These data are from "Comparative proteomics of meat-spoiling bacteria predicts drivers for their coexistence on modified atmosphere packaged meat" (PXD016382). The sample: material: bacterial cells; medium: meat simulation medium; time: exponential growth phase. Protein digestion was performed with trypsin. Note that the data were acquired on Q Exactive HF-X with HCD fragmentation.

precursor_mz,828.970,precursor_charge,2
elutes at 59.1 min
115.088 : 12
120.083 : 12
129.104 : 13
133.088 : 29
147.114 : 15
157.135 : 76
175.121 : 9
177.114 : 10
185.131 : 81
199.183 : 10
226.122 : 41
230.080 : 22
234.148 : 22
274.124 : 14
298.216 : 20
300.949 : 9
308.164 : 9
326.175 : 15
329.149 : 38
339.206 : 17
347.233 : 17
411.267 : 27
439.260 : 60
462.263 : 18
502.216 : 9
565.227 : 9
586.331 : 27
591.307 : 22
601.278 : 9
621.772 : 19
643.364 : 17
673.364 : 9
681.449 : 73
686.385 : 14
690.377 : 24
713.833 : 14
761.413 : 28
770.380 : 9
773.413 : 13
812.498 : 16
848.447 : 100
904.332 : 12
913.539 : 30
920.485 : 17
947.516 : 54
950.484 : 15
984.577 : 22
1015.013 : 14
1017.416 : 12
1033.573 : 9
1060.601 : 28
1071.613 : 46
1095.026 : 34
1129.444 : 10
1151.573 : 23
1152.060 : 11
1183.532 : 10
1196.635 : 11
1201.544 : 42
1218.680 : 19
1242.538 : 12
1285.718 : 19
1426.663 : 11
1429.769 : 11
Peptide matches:
1. [-17.0265]-QTLLFSATMPPAIKR [99%]
PTMs: cyclisation to pyroglutamate on the N-terminus
Formula: C76H125N19O20S
Theoretical neutral mass: 1655.9069 Da
Share of listed intensity explained: 25%
Precursor neutral mass: 1655.925 Da
Explained peaks: 681.45: y6 | 439.26: b4 | 1071.61: y10 | 913.54: y8 | 586.33: b5 | 411.27: a4 | 984.58: y9 | 1218.68: y11 | 812.50: y7 | 326.18: b3 | 120.08: imm(F) | 175.12: y1 | 673.36: b6 | 308.16: b3-H2O